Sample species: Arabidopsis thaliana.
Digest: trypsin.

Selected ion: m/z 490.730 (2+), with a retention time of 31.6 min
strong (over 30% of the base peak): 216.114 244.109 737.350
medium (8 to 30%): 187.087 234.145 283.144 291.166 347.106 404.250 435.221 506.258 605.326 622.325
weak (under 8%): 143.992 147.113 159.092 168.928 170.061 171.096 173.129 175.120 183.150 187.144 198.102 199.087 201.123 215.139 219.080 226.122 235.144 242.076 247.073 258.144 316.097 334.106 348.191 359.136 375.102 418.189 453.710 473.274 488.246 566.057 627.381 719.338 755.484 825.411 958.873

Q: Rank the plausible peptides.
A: GWDMSLGSK
Confidence in the match: 0.99

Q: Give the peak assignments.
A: y1 147.113 | y2 234.145 | y3 291.166 | y4 404.250 | y6 622.325 | y7 737.350 | b2 244.109 | b3 359.136 | y5-H2O 473.274 | y7-H2O 719.338 | y8-NH3^2 453.710 | a2 216.114 | int(SL-CO) 173.129 | int(SL) 201.123 | int(MS) 219.080 | int(DM) 247.073 | int(SLG) 258.144 | int(DMS-H2O) 316.097 | int(DMS) 334.106 | imm W 159.092

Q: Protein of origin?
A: UTP:RNA uridylyltransferase 1 (URT1, O64642), residues 251 to 259; number of other genes with the same peptide: 3.